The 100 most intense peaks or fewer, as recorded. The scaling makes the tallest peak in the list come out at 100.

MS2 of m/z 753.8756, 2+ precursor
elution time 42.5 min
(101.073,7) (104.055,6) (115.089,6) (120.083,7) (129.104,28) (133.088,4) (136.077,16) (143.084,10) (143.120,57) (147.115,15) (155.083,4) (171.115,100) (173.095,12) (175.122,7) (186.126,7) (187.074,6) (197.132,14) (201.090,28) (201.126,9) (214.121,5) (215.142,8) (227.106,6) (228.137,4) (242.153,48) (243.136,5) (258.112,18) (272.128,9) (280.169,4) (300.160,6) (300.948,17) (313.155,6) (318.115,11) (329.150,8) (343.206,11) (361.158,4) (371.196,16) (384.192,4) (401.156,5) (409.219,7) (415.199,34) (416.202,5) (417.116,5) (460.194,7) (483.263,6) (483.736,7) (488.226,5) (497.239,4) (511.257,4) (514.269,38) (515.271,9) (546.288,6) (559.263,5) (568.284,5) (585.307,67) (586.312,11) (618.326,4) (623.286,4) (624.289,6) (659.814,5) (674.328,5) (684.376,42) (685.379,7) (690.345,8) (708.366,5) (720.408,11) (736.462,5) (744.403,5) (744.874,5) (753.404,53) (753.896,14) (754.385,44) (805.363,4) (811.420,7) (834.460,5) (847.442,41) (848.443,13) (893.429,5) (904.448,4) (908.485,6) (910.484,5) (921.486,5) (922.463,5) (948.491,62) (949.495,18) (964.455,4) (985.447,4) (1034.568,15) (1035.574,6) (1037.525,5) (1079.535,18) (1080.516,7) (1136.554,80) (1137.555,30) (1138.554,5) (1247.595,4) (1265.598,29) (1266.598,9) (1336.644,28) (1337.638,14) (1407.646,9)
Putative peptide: VAAEGMTYVAVD(-h2o)GNK
P(correct): 85%
Other possibilities: none in contention
Theoretical neutral mass: 1505.7184 Da
Mass error: +12.1 ppm
Intensity explained: 69%
Bond coverage: 11 of 14
Neutral mass: 1505.737 Da
Stretches of unproven order: V1-A2, D12-N14
Marked peaks: 104.055 [Imm-M], 115.089 [internal-AA-CO], 129.104 [y1-H2O], 136.077 [Imm-Y], 143.084 [internal-AA], 143.120 [a2], 147.115 [y1], 171.115 [b2], 173.095 [internal-AE-CO], 187.074 [internal-EG], 201.090 [internal-AE], 242.153 [b3], 258.112 [internal-AEG], 272.128 [internal-AAE], 318.115 [internal-EGM], 329.150 [internal-AAEG], 371.196 [b4], 415.199 [y4], 416.202 [y4 M+1], 497.239 [y5-NH3], 514.269 [y5], 515.271 [y5 M+1], 559.263 [b6], 568.284 [y6-NH3], 585.307 [y6], 586.312 [y6 M+1], 659.814 [y13-H2O^2], 684.376 [y7], 685.379 [y7 M+1], 744.874 [precursor-H2O^2], 805.363 [b8-H2O], 847.442 [y8], 848.443 [y8 M+1], 948.491 [y9], 949.495 [y9 M+1], 1079.535 [y10], 1136.554 [y11], 1137.555 [y11 M+1], 1138.554 [y11 M+2], 1247.595 [y12-H2O], 1265.598 [y12], 1266.598 [y12 M+1], 1336.644 [y13], 1337.638 [y13 M+1]

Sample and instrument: The sample: material: bacterial cells; medium: meat simulation medium; time: exponential growth phase. Enzyme used for proteolysis: trypsin. Instrument: Q Exactive HF-X (fragmentation by HCD).